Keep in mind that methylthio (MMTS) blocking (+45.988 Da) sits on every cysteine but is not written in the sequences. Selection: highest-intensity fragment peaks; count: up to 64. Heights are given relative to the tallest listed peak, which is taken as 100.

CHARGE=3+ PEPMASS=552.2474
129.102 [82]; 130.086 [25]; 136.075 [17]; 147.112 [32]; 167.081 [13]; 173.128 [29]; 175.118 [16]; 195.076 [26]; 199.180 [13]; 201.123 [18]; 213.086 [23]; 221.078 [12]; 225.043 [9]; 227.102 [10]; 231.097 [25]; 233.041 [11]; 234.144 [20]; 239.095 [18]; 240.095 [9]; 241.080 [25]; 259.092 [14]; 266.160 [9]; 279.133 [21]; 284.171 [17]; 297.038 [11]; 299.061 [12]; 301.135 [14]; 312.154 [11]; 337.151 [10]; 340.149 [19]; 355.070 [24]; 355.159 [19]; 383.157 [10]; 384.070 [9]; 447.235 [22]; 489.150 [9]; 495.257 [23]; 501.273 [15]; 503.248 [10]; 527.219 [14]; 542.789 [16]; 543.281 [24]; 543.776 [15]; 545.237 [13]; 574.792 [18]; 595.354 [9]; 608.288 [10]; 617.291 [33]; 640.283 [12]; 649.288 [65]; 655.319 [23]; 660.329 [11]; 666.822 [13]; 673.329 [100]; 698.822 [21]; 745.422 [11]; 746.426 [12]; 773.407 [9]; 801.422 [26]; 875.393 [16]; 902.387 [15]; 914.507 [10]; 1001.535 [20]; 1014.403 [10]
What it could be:
1. EEVCM(ox)SLKPEYHK (very high, 99%)
Formula: C70H111N17O23S3
Share of listed intensity explained: 60%
Cleavages seen: 10 of 12
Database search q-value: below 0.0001
Protein's organism: Homo sapiens
Measured neutral mass: 1653.720 Da
Order not fixed by the main ion series: P9-E10
Assigned peaks: 147.112 = y1 +K, 284.171 = y2 +H, 447.235 = y3 +Y, 673.329 = y5 +PE, 801.422 = y6 +K, 914.507 = y7 +L, 1001.535 = y8 +S, 501.273 = y8++, 574.792 = y9++ +M(ox), 649.288 = y10++ +C, 698.822 = y11++ +V, 259.092 = b2 +EE, 129.102 = y1-H2O, 130.086 = y1-NH3, 266.160 = y2-H2O, 655.319 = y5-H2O, 542.789 = y9-CH4SO++, 617.291 = y10-CH4SO++, 640.283 = y10-H2O++, 666.822 = y11-CH4SO++, 241.080 = b2-H2O, 340.149 = b3-H2O, 489.150 = b4-H2O, 231.097 = a2, 173.128 = internal-SL-CO, 201.123 = internal-SL, 227.102 = internal-PE, 297.038 = internal-CM(ox), 384.070 = internal-CM(ox)S, 136.075 = immonium Y

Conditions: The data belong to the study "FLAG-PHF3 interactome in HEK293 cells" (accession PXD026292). This sample is of Homo sapiens origin. Experimental condition: strain: HEK293T; material: cells (anti-FLAG immunoprecipitate); time: 48 h after transfection; extract: glycine eluate, trypsin digest. The proteins had been digested by trypsin. Fragmentation was carried out by HCD, with Q Exactive as the instrument.